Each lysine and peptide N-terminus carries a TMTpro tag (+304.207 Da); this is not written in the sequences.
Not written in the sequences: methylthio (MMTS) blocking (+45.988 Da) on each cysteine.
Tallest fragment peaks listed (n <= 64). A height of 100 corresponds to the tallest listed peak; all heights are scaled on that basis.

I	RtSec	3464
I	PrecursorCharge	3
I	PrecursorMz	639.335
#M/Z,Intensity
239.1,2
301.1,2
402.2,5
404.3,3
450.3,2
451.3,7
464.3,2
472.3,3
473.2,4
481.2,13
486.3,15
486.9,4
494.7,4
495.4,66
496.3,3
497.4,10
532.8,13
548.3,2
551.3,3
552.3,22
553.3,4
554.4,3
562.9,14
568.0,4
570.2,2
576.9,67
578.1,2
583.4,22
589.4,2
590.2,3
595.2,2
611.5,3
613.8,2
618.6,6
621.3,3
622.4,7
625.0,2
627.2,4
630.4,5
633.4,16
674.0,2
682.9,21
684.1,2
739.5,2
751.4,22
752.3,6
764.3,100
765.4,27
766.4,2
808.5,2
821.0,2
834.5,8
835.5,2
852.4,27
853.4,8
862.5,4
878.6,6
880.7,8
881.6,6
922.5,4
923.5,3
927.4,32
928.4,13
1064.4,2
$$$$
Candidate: VFAETHYPDIYTR [confident]
Modifications: only the fixed ones; Formula: C83[13C]7H131N19[15N]2O25; Explained intensity: 77%; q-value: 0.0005; Precursor neutral mass: 1914.983 Da
Ions assigned: 404.3: b1, 464.3: y7++, 486.3: b6-H2O++, 495.4: b6++, 532.8: y8++, 551.3: b2, 552.3: y4, 553.3: y4 13C, 576.9: b7++, 583.4: y9++, 622.4: b3, 633.4: precursor-H2O+++, 682.9: b9++, 739.5: b10++, 751.4: b4, 752.3: b4 13C, 764.3: y6, 765.4: y6 13C, 821.0: b11++, 834.5: b5-H2O, 835.5: b5-H2O 13C, 852.4: b5, 853.4: b5 13C, 927.4: y7, 928.4: y7 13C, 1064.4: y8

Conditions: Species sampled: Homo sapiens. The study used BioID proximity labelling to identify proteins near the receptor tyrosine kinase ALK in neuroblastoma cells. Cells expressing inducible ALK-BirA* fusions were stimulated with ALKAL ligands with or without the ALK inhibitor lorlatinib. Biotinylated proteins were pulled down and quantified by TMT multiplexing. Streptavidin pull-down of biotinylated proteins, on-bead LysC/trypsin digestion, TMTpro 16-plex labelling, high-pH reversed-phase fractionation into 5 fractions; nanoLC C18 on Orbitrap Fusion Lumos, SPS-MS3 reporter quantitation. Recorded for this sample: strain: neuroblastoma cell line expressing inducible ALK-BirA*; material: cells; extract: streptavidin pull-down of biotinylated proteins. The proteins were cleaved with trypsin. Note that the data were acquired on Orbitrap Fusion Lumos with CID fragmentation. The fragment scans are low resolution (about ±0.5 m/z).